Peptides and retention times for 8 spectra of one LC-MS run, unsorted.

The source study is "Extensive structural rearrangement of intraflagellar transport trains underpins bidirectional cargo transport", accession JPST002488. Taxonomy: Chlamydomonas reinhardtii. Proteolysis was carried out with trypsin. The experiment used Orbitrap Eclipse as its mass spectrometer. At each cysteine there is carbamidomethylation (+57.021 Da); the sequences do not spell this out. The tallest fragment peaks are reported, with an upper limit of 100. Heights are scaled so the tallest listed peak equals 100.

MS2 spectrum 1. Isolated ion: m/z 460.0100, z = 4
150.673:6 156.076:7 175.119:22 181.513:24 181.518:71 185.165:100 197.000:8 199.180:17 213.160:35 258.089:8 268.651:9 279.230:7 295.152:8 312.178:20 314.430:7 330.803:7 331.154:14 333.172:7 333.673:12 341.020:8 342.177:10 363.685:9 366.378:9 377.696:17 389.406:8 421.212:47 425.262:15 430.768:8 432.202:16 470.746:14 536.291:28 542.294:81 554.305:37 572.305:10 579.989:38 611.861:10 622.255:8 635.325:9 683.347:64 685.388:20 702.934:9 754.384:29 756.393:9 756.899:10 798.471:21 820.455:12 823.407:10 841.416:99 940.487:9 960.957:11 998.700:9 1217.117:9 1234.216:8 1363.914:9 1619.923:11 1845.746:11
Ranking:
  VLLNKTDLVSAEELHR (99%)
Assignments:
- 185.165: a2
- 841.416: y7
- 542.294: y14^3
- 683.347: y5
- 421.212: y7^2
- 579.989: y15^3
- 554.305: y4
- 213.160: b2
- 754.384: y6
- 536.291: y4-18
- 175.119: y1
- 312.178: y2
- 377.696: y6^2
- 425.262: y3
- 470.746: y8^2
- 756.899: y13^2 isotope
- 342.177: y5^2
- 823.407: y7-18
- 756.393: y13^2
- 940.487: y8
- 635.325: y11^2
- 268.651: y4-18^2
- 295.152: y2-17
- 333.172: y5-18^2
Elution time: 34.8 minutes

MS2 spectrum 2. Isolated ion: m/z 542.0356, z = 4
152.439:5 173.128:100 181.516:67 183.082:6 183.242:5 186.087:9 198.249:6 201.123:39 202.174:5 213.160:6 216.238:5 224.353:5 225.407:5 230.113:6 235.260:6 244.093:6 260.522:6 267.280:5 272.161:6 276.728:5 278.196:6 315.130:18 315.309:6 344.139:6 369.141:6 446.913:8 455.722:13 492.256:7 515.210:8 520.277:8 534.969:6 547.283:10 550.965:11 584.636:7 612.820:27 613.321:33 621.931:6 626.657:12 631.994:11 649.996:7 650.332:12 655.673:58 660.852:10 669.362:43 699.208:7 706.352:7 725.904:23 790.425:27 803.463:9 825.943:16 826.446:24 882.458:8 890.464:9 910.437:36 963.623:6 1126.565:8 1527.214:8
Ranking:
  SLANEAEIIVSKPEHGVESR (99%)
Assignments:
- 173.128: a2
- 655.673: y18^3
- 669.362: y12^2
- 201.123: b2
- 910.437: y8
- 613.321: y11^2 isotope
- 612.820: y11^2
- 790.425: y14^2
- 826.446: y15^2 isotope
- 725.904: y13^2
- 315.130: internal ANE
- 825.943: y15^2
- 455.722: y8^2
- 631.994: y17^3
- 550.965: y15^3
- 547.283: y5
- 660.852: y12-17^2
- 890.464: y16^2
- 186.087: internal AN
- 520.277: y19^4
- 492.256: internal KPEH
- 272.161: b3
- 244.093: internal NE
- 213.160: internal IV
Elution time: 36.7 minutes

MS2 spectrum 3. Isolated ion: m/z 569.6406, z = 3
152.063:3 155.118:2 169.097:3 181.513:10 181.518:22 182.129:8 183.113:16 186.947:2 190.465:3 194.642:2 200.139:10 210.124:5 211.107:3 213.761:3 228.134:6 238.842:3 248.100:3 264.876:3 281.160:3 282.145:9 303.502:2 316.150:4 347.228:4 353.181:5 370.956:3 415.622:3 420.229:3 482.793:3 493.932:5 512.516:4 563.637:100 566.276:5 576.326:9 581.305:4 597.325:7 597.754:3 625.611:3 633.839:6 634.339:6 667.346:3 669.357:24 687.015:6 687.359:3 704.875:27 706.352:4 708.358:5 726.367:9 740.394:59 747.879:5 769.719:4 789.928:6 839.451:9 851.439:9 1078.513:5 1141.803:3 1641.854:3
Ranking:
  QVAAADRGVLESYSLK (99%)
Assignments:
- 563.637: precursor-18^3
- 740.394: y14^2
- 704.875: y13^2
- 669.357: y12^2
- 200.139: a2
- 726.367: y6
- 851.439: b9-17
- 839.451: y7
- 576.326: y10^2
- 282.145: b3-17
- 597.325: y5
- 634.339: y11^2 isotope
- 789.928: y15^2
- 228.134: b2
- 633.839: y11^2
- 210.124: b2-18
- 708.358: y6-18
- 353.181: b4-17
- 493.932: y14^3
- 347.228: y3
- 420.229: y7^2
- 281.160: b3-18
- 211.107: b2-17
Elution time: 34.9 minutes

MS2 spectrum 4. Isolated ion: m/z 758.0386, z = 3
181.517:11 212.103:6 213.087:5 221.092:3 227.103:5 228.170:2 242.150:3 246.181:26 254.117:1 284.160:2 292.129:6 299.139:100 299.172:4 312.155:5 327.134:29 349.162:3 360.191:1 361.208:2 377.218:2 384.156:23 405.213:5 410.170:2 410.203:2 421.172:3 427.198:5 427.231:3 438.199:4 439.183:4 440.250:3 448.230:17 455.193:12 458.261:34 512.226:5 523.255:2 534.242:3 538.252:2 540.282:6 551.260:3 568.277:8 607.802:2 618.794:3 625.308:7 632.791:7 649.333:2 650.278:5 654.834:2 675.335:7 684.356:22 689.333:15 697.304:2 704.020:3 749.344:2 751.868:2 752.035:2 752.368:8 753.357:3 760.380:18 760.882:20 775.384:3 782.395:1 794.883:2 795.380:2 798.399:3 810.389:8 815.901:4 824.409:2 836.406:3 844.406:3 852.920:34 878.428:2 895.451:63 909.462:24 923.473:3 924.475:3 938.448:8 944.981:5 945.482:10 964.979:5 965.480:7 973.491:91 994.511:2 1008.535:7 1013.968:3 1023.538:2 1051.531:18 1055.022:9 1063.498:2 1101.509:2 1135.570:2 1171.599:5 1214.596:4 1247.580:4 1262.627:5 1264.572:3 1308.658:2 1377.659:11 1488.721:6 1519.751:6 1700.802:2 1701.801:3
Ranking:
  YYGALGQPNHYIPNPEPDVK (99%)
Assignments:
- 299.139: a2
- 973.491: y18^2
- 895.451: y8
- 458.261: y4
- 852.920: y15^2
- 327.134: b2
- 246.181: y2
- 909.462: y16^2
- 384.156: b3
- 684.356: y6
- 760.882: y13^2 isotope
- 760.380: y13^2
- 448.230: y8^2
- 689.333: b12^2
- 455.193: b4
- 1377.659: b12
- 945.482: y17^2 isotope
- 1055.022: y19^2
- 752.368: precursor-17^3
- 568.277: b5
- 1008.535: y9
- 625.308: internal PNHYI
- 965.480: y18-17^2 isotope
- 632.791: b11^2
- 1519.751: y13
- 212.103: internal PN
- 540.282: a5
- 292.129: internal YGA
- 312.155: internal PDV
- 427.198: a4
- 512.226: internal PNHY
- 944.981: y17^2
- 405.213: internal YGAL
- 650.278: internal PNPEPD
- 964.979: y18-17^2
- 1171.599: y10
- 227.103: internal PE
- 213.087: internal PD
- 439.183: internal PEPD
- 299.172: internal LGQ
- 438.199: internal PNPE
- 815.901: y14-17^2
- 844.406: y15-17^2
- 753.357: b7
- 798.399: y7
- 242.150: internal GAL
- 440.250: y4-18
- 551.260: b10^2
- 1013.968: b18^2
- 349.162: internal PNH
- 221.092: internal YG
- 1264.572: b11
- 752.035: precursor-18^3
- 1101.509: b10
- 1308.658: y11
- 654.834: y11^2
- 795.380: b14^2 isotope
- 361.208: y3
- 538.252: internal PEPDV
- 794.883: b14^2
- 1063.498: b19^2
- 751.868: y13-17^2
- 228.170: y2-18
- 878.428: y8-17
- 824.409: y14^2
- 649.333: y18^3
Elution time: 43.1 minutes

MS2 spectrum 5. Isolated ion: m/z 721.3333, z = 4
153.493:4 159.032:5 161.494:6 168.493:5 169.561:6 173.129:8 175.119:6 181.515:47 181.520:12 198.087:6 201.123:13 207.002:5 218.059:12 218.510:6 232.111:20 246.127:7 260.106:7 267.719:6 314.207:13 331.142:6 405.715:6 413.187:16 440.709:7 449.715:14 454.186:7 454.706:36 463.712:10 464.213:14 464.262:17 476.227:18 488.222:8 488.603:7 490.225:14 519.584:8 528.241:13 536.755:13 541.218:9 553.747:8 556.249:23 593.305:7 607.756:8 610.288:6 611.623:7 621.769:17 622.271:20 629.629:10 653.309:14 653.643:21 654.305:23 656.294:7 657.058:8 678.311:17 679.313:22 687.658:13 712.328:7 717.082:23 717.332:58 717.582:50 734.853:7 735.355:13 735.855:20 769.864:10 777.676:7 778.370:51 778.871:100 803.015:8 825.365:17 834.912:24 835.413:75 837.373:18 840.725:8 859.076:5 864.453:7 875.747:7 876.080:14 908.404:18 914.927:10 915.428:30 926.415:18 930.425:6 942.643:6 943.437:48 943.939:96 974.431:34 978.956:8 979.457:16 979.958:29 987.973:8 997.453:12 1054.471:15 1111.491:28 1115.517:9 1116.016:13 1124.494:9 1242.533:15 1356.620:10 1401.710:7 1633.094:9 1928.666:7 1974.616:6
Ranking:
  CVGHSLGGGTAGCLSILMHHDEEFAAR (99%)
Assignments:
- 943.939: y16^2 isotope
- 717.332: precursor-17^4 isotope
- 778.370: y13^2
- 717.582: precursor-17^4 2nd isotope
- 943.437: y16^2
- 454.706: b10-18^2
- 974.431: y8
- 979.958: y17^2 2nd isotope
- 1111.491: y9
- 834.912: y14^2
- 556.249: y9^2
- 717.082: precursor-17^4
- 654.305: b6
- 622.271: y10^2 isotope
- 232.111: a2
- 908.404: b10-18
- 837.373: y7
- 926.415: b10
- 621.769: y10^2
- 678.311: y11^2
- 464.262: y4
- 825.365: b9
- 979.457: y17^2 isotope
- 413.187: b9^2
- 1242.533: y10
- 1054.471: b12
- 490.225: b11-18^2
- 314.207: internal LSI
- 997.453: b11
- 914.927: y15^2
- 463.712: b10^2
- 541.218: b5
- 978.956: y17^2
- 607.756: b13^2
- 454.186: b4
- 734.853: y12^2
- 593.305: y5
- 260.106: b2
- 175.119: y1
- 610.288: y15^3
- 331.142: internal GCL
Elution time: 44.0 minutes

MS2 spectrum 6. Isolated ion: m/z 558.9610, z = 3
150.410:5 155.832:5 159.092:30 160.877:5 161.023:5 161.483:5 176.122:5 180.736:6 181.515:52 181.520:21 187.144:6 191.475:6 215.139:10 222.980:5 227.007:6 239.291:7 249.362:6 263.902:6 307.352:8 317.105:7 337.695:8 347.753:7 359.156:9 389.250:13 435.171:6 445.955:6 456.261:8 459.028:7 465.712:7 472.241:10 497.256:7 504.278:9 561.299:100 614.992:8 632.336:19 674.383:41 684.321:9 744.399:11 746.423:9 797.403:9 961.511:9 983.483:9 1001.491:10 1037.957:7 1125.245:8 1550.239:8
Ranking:
  ITEQIETWLGDLTR (99%)
Assignments:
- 561.299: y5
- 674.383: y6
- 159.092: imm. W
- 389.250: y3
- 215.139: b2
- 472.241: b4
- 1001.491: b8
- 961.511: y8
- 797.403: b7-18
- 504.278: y4
- 983.483: b8-18
- 359.156: internal TEQ
- 337.695: y6^2
- 187.144: a2
Elution time: 80.5 minutes

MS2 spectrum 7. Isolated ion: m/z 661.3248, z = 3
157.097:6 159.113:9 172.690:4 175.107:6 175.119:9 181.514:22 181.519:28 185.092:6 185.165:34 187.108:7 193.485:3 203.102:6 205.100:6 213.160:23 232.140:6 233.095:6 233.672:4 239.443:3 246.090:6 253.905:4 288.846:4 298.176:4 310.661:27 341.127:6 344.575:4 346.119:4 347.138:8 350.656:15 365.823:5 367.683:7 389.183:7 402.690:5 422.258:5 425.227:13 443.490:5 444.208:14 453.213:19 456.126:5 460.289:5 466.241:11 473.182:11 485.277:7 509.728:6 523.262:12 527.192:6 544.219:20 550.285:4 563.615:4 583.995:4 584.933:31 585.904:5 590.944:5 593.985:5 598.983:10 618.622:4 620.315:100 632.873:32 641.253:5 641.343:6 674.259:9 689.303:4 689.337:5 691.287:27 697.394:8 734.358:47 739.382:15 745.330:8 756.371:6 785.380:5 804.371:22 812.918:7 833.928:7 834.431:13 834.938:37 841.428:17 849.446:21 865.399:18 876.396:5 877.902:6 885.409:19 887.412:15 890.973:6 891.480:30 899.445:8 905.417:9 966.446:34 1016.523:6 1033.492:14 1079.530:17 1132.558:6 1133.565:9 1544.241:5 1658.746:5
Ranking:
  LVPTCNAFITMNPGYAGR (99%)
Assignments:
- 620.315: y6
- 734.358: y7
- 185.165: a2
- 966.446: y9
- 691.287: internal PTCNAF
- 310.661: y6^2
- 213.160: b2
- 544.219: internal PTCNA
- 885.409: y16^2
- 865.399: y8
- 1079.530: y10
- 523.262: y5
- 466.241: y4
- 473.182: internal PTCN
- 175.119: y1
- 347.138: internal TMN
- 389.183: internal PGYA
- 367.683: y7^2
- 232.140: y2
- 756.371: b7
- 1016.523: b9
- 876.396: y16-18^2
- 298.176: internal VPT
- 346.119: internal CNA
Elution time: 57.3 minutes

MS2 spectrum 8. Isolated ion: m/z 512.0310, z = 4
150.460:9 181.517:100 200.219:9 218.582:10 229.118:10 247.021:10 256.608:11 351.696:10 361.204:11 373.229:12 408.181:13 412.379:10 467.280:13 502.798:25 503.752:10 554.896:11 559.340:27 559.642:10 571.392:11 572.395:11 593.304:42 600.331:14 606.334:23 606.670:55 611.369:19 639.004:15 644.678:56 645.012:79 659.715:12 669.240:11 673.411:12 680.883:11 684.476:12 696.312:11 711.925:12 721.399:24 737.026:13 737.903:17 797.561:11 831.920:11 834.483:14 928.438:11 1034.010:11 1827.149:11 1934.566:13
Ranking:
  LDDKVNNEIAVLKEAFAR (99%)
Assignments:
- 645.012: y17^3 isotope
- 644.678: y17^3
- 593.304: y5
- 559.340: y10^2
- 502.798: y9^2
- 721.399: y6
- 606.334: y16^3
- 737.903: y13^2
- 834.483: y7
- 467.280: y8^2
- 373.229: y10^3
- 680.883: y12^2
- 928.438: b8
- 361.204: y6^2
- 229.118: b2
Elution time: 59.1 minutes